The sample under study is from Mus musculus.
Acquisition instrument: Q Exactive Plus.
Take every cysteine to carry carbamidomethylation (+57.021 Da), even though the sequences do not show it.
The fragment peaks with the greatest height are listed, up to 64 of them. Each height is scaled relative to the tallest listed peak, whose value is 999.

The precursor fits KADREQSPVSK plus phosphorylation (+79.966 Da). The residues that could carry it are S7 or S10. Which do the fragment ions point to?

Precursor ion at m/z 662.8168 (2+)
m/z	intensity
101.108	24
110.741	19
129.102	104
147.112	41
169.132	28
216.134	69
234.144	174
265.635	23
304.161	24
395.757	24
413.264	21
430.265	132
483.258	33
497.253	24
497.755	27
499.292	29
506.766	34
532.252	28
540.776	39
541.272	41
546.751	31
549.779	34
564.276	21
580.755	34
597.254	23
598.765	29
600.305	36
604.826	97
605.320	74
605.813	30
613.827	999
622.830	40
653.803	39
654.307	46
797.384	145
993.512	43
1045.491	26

Compatible with y2 at 234.144 and y4 at 430.265: S7. Not compatible: S10. The site turns out to be S7: KADREQS[Phospho]PVSK.

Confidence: confident
Fragment annotation: a1 (101.108) | y1-H2O (129.102) | y1 (147.112) | y2-H2O (216.134) | y2 (234.144) | y4 (430.265) | b9-H3PO4++ (497.253) | b9-H3PO4++ iso1 (497.755) | y5-H3PO4 (499.292) | b10-H3PO4++ (540.776) | b10-H3PO4++ iso1 (541.272) | y10-H3PO4++ (549.779) | b10-H2O++ (580.755) | y5 (597.254) | y10++ (598.765) | b5 (600.305) | parent-H3PO4++ (613.827) | parent-H2O++ (653.803) | parent-NH3++ (654.307) | b7-H3PO4 (797.384) | b9-H3PO4 (993.512)